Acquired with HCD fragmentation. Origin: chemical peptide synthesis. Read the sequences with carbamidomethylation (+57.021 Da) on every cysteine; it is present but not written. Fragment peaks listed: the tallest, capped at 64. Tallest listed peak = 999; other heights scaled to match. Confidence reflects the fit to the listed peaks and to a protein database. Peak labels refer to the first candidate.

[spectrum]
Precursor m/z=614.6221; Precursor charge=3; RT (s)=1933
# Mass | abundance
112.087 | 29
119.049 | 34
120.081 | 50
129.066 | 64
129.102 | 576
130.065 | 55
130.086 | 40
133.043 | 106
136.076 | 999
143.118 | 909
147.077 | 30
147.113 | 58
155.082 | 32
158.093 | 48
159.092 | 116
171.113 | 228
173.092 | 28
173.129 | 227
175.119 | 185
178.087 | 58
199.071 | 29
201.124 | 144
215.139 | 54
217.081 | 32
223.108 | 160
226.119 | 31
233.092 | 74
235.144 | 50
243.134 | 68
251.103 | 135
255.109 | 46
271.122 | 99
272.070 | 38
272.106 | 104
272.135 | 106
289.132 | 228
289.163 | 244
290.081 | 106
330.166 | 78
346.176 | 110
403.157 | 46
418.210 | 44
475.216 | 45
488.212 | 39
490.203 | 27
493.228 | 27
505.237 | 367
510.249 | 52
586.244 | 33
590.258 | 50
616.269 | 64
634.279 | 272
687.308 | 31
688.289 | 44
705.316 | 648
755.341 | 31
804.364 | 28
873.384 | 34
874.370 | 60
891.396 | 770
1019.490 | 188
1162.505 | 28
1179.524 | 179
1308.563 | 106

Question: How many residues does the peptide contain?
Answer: Its length is 15 residues.

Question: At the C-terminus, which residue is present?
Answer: It is arginine (R).

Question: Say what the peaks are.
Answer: y1 +R at 175.119; y2 +N at 289.163; y4 +SE at 505.237; y5 +E at 634.279; y6 +A at 705.316; y7 +W at 891.396; y8 +K at 1019.490; y8²⁺ at 510.249; y9 +C at 1179.524; y10 +E at 1308.563; b2 +AV at 171.113; y1-NH3 at 158.093; y2-NH3 at 272.135; y4-NH3 at 488.212; y5-H2O at 616.269; y6-H2O at 687.308; y6-NH3 at 688.289; y7-H2O at 873.384; y7-NH3 at 874.370; y9-NH3 at 1162.505; a2 at 143.118; int SL-CO at 173.129; int ES-H2O at 199.071; int SL at 201.124; int LE-CO at 215.139; int ES at 217.081; int YS-CO at 223.108; int YS-H2O at 233.092; int LE at 243.134; int YS at 251.103; int EC-H2O at 272.070; int CK at 289.132; int EC at 290.081; int SLE at 330.166; int YSLE at 493.228; immonium R-NH3 at 112.087; immonium C(cam) at 133.043; immonium Y at 136.076; immonium W at 159.092

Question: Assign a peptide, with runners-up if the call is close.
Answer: AVYSLECKWAESENR, 99%

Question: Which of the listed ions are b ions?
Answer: b2.